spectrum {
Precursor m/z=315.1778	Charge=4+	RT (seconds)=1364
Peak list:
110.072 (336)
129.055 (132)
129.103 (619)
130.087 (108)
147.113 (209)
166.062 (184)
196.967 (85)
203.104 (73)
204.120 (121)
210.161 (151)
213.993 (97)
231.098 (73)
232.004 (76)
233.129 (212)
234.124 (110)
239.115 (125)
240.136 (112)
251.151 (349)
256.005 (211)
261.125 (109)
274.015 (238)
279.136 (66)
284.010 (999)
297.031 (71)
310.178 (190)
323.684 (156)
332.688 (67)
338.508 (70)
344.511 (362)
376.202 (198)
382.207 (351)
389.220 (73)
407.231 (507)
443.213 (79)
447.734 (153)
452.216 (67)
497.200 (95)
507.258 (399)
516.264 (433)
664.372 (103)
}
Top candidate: IIHTEEKPYK
Match confidence: 99%
Not ruled out: none found
Chemical formula: C58H92N14O17 | Share of listed intensity explained: 64% | Bond coverage: 7 of 9 | Stretches of unproven order: T4-E5, E6-K7
Ion assignments: 110.072: immonium H | 129.103: y1-H2O | 130.087: y1-NH3 | 147.113: y1 | 203.104: TE-CO internal | 204.120: y3^2+ | 231.098: TE internal | 233.129: PY-CO internal | 239.115: HT internal | 251.151: IH internal | 261.125: PY internal | 310.178: y2 | 323.684: y5-H2O^2+ | 332.688: y5^2+ | 344.511: y8^3+ | 382.207: y9^3+ | 389.220: y3-H2O | 407.231: y3 | 447.734: y7^2+ | 497.200: HTEE internal | 507.258: y8-H2O^2+ | 516.264: y8^2+ | 664.372: y5

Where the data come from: The sample was prepared from Homo sapiens. The digestion used trypsin. Which fragmentation method? HCD.